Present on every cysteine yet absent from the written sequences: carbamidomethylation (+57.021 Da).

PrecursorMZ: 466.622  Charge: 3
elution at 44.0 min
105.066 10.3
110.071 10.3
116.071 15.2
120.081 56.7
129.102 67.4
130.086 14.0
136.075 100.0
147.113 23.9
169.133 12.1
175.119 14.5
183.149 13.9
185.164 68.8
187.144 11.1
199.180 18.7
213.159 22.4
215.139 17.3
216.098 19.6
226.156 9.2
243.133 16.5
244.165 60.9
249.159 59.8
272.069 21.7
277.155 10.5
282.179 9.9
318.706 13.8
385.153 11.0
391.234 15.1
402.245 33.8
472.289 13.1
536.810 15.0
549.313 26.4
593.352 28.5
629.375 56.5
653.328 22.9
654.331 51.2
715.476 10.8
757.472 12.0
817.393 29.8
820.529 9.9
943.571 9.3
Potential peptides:
* VIIESVKPFLPR (confidence 0.99)
Modified residues: none; Calculated monoisotopic mass: 1396.8442 Da; Intensity explained: 28%; Cleavages seen: 6 of 11; Neutral mass: 1396.844 Da; Order taken from the database: V1-I2, S5-V6, P8-P11
Fragment matches: immonium F = 120.081, y(1)+ = 175.119, a(2)+ = 185.164, b(2)+ = 213.159, y(8)++ = 472.289, y(9)++ = 536.810, y(10)++ = 593.352, y(5)+ = 629.375, y(6)+ = 757.472, y(8)+ = 943.571

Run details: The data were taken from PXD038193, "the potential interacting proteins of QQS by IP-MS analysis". Species sampled: Arabidopsis thaliana. Experimental condition: material: anthers; time: flower stage 12-15; genotype: QQS overexpression (35S:QQS-Flag); extract: anti-FLAG immunoprecipitation. The peptides result from digestion with trypsin. Instrument and fragmentation method: LTQ, HCD.